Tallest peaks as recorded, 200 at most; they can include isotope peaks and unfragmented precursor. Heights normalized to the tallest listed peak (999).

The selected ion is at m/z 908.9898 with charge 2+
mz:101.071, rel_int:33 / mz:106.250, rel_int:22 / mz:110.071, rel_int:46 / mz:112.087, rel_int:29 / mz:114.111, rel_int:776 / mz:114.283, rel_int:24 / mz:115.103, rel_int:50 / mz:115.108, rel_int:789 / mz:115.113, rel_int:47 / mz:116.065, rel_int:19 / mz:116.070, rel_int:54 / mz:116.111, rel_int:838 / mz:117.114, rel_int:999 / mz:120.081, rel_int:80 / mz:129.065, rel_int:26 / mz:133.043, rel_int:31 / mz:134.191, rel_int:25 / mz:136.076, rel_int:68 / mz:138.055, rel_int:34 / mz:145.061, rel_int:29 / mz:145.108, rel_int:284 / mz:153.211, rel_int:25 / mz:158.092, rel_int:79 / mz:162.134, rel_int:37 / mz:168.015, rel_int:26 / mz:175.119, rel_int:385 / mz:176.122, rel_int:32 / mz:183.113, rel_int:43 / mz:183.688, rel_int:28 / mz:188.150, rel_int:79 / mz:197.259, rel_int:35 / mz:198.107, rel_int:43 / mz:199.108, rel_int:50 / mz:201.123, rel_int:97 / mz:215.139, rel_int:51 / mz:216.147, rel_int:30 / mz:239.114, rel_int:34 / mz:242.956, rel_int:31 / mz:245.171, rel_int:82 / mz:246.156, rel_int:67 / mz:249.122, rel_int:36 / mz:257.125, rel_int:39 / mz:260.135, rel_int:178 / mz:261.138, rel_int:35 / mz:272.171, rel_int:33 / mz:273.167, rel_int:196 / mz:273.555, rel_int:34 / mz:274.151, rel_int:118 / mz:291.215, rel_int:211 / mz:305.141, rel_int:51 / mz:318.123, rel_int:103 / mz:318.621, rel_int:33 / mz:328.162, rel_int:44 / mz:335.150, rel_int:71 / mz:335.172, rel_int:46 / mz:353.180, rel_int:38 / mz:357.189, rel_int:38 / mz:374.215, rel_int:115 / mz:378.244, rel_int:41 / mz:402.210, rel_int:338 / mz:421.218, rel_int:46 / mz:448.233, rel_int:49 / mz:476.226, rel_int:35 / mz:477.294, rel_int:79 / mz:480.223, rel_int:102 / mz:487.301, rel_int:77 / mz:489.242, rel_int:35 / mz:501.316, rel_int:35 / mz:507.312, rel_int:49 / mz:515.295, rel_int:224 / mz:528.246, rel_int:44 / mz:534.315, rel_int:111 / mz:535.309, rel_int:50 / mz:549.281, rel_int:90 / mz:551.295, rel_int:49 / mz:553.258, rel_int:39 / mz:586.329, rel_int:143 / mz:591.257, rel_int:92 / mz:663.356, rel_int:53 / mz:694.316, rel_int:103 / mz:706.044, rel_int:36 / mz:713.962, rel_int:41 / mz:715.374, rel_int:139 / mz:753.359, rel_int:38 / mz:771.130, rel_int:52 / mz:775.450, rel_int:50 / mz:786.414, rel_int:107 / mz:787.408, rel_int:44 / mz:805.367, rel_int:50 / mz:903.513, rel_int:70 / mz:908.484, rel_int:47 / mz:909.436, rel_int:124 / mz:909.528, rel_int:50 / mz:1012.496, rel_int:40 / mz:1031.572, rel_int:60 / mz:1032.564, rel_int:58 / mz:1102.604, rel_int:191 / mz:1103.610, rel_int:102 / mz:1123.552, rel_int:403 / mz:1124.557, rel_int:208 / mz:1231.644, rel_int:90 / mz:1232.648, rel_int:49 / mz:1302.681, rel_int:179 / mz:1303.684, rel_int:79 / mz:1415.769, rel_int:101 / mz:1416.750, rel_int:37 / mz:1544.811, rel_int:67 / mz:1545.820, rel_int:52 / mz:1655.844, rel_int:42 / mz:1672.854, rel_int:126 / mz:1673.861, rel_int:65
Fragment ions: 101.071 immonium Q; 112.087 immonium R-NH3; 114.111 reporter; 115.103 reporter; 115.108 reporter; 115.113 reporter; 116.111 reporter; 117.114 reporter; 133.043 immonium C(cam); 145.108 cleaved tag; 158.092 y1-NH3; 175.119 y1; 176.122 y1 13C; 215.139 internal IT; 245.171 a1; 257.125 internal QQ; 273.167 b1; 318.123 y2-NH3; 328.162 internal AQQ; 335.150 y2; 374.215 a2; 402.210 b2; 448.233 y3; 487.301 a3; 515.295 b3; 549.281 y4; 586.329 b4; 715.374 b5; 775.450 y6; 786.414 b6; 903.513 y7; 1031.572 y8; 1102.604 y9; 1103.610 y9 13C; 1231.644 y10; 1232.648 y10 13C; 1302.681 y11; 1303.684 y11 13C; 1415.769 y12; 1544.811 y13; 1545.820 y13 13C
Matches: {"[iTRAQ4plex]-QEIAEAQQLITIC[Carbamidomethyl]R": "confident, 99%"}
PTMs: an iTRAQ 4-plex tag on the N-terminus and carbamidomethylation on C13; Molecular formula: C74[13C]3H133N22[15N]O25S; Monoisotopic mass: 1815.9635 Da; Bonds covered: 12 of 13; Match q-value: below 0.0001; Species: Mus musculus; Measured neutral mass: 1815.965 Da

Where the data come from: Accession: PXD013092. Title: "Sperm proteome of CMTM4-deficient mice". The sample under study is from Mus musculus. Sample details: material: sperm; itraq mix: Cmtm4 knockout and wild type. Enzyme used for proteolysis: trypsin. Acquisition instrument: Q Exactive.